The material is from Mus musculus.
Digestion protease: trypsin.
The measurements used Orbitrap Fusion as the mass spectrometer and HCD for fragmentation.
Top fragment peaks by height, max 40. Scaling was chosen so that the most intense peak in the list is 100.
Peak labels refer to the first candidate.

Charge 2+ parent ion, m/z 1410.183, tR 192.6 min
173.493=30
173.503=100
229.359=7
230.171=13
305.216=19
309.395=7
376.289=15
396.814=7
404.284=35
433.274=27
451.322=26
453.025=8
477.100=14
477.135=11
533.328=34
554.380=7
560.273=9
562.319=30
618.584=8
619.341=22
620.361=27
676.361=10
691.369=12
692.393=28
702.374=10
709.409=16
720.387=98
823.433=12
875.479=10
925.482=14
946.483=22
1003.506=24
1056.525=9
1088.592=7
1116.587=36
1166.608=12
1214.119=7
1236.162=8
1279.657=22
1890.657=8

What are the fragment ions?
404.284 b1, 533.328 b2, 620.361 b3, 451.322 y1, 305.216 intact tag, 709.409 y3, 376.289 a1, 925.482 y5, 1166.608 b8, 875.479 b6, 1056.525 y6

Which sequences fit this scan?
(+304.21)-VESPGTYQQDPWAMTDEEK(+304.21) [0.99]

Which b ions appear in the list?
b1, b2, b3, b6 and b8.

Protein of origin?
AH receptor-interacting protein (Aip, O08915), residues 157 to 175.

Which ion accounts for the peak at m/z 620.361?
m/z 620.361 is due to b3, that is, the first 3 residues (VES), charge 1+.

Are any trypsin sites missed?
Count: 0.